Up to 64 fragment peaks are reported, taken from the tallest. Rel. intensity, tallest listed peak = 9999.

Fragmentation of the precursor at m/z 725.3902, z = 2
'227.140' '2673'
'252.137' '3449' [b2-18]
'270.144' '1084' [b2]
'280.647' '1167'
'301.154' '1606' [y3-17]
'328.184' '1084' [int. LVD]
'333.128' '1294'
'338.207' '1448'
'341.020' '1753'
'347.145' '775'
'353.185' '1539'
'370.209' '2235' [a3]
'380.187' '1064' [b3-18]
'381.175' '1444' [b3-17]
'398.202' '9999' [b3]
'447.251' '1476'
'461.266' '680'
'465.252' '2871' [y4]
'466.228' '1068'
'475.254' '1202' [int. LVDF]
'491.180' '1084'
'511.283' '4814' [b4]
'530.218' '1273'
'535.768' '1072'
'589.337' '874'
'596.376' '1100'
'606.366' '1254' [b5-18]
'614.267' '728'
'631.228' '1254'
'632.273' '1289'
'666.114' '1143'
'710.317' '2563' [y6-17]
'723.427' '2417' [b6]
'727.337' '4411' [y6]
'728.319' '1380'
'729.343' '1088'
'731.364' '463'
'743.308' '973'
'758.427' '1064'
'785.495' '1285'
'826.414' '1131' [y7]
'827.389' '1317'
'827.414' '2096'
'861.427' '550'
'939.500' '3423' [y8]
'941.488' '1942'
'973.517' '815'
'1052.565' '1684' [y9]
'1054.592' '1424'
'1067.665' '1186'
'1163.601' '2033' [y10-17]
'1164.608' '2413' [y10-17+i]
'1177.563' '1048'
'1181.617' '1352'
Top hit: [Acetyl]-VQQLLVDFFNGK (confidence 90%)
Elemental formula: C68H104N16O19
Share of listed intensity explained: 56%
Bond coverage: 6 of 11
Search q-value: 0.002
Organism: Arabidopsis thaliana
Observed mass: 1448.766 Da

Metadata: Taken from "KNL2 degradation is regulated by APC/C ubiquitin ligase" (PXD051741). Source species: Arabidopsis thaliana. Recorded for this sample: extract: IgG bead affinity purification, in-gel tryptic digest. Protein digestion was performed with trypsin. The data come from maXis.